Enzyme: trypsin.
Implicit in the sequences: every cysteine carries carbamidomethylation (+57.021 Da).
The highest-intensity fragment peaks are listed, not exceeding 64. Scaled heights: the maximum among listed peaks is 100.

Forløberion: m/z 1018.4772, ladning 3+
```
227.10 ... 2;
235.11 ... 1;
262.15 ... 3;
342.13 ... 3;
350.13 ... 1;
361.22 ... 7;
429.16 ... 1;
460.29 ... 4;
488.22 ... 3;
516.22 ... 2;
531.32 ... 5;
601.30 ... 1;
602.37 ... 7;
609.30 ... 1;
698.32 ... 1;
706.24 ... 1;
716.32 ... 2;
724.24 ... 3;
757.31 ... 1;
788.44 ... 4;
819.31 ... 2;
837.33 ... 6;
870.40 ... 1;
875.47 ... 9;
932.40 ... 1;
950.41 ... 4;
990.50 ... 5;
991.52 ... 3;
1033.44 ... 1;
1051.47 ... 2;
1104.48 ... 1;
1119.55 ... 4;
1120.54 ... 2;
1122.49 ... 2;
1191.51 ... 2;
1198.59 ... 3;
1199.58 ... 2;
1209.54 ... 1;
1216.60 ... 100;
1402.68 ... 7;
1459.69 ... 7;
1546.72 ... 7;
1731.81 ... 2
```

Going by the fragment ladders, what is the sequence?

Since the precursor at m/z 1018.4772 has charge 3+, its neutral mass is 3052.410 Da.

In the y series, reading runs from the C-terminus and begins at water plus a proton (19.018):
y2 262.15: +243.13 = a gap that fits D + K, or R + S (order open)
y3 361.22: +99.07 = V
y4 460.29: +99.07 = V
y5 531.32: +71.03 = A
y6 602.37: +71.05 = A
y7 788.44: +186.07 = W
y8 875.47: +87.03 = S
y9 990.50: +115.03 = D
y10 1119.55: +129.05 = E
y11 1216.60: +97.05 = P
y12 1402.68: +186.08 = W
y13 1459.69: +57.01 = G
y14 1546.72: +87.03 = S
y ion 1731.81: +185.09 = a gap that fits A + N, or G + Q (order open)
Whole peptide (MH+) minus the last y ion: 1321.61 = an unread stretch

Stepping through the b ions from the N-terminus, beginning from a proton (1.007):
b2 235.11: +234.10 = a gap that fits A + Y, or F + S, or H + P (order open)
b3 350.13: +115.02 = D
b ion 724.24: +374.11 = an unread stretch
b ion 837.33: +113.09 = L/I
b ion 950.41: +113.08 = L/I
b ion 1051.47: +101.06 = T
b ion 1122.49: +71.02 = A
b ion 1209.54: +87.05 = S

Between the cleavages of b 1209.54 and y 1731.81, by the precursor mass: 113.07 = L/I

So far the sequence reads [234.10 Da]D[374.11 Da]LLTASL[185.09 Da]SGWPEDSWAAVV[243.13 Da], with masses in place of the unread parts. Each L may be isoleucine.

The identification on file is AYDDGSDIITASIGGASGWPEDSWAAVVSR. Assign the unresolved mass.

234.10 Da is AY, whose residues add up to 234.100.
374.11 Da is DGSD, whose residues add up to 374.107.
185.09 Da is GGA, whose residues add up to 185.080.
243.13 Da is SR, whose residues add up to 243.133.
The peptide's calculated mass is 3052.405 Da.

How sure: 99%
Peaks accounted for:
m/z 1216.60: y11
m/z 875.47: y8
m/z 1402.68: y12
m/z 1459.69: y13
m/z 361.22: y3
m/z 602.37: y6
m/z 1546.72: y14
m/z 837.33: b8
m/z 990.50: y9
m/z 531.32: y5
m/z 788.44: y7
m/z 460.29: y4
m/z 950.41: b9
m/z 1119.55: y10
m/z 262.15: y2
m/z 724.24: b7
m/z 1198.59: y11-H2O
m/z 342.13: internal PED
m/z 1191.51: b12-H2O
m/z 1122.49: b11
m/z 819.31: b8-H2O
m/z 1731.81: y17
m/z 227.10: internal PE
m/z 1051.47: b10
m/z 1199.58: y11-NH3
m/z 932.40: b9-H2O
m/z 1104.48: b11-H2O
m/z 235.11: b2
m/z 429.16: internal PEDS
m/z 1209.54: b12
m/z 350.13: b3
m/z 706.24: b7-H2O
m/z 1033.44: b10-H2O